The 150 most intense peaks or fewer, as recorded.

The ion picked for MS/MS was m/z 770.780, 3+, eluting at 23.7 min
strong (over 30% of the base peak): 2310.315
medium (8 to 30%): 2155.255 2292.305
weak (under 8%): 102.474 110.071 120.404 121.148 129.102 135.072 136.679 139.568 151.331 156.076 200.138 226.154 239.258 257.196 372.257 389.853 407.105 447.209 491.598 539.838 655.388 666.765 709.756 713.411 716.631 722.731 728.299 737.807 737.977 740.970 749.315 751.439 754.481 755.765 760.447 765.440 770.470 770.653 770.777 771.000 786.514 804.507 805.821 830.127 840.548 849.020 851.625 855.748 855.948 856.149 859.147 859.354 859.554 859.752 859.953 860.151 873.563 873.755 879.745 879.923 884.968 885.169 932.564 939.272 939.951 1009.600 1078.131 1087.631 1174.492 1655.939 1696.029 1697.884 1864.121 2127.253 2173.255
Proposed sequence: KIRAADKRSKALKASAPAPGHH (confidence 0.60) or none of these (confidence 0.40)
Ion assignments: [(2310.32, "p"), (2155.26, "b21"), (1655.94, "y16"), (1864.12, "b18"), (770.78, "p+++"), (655.39, "b6"), (2127.25, "a21"), (1078.13, "b21++"), (1696.03, "b16"), (447.21, "y4"), (156.08, "y1"), (1009.60, "b20++"), (932.56, "b18++"), (110.07, "imm. H")]

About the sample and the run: Organism: Homo sapiens. Enzyme: none (no digestion step). Acquired on Orbitrap Fusion Lumos.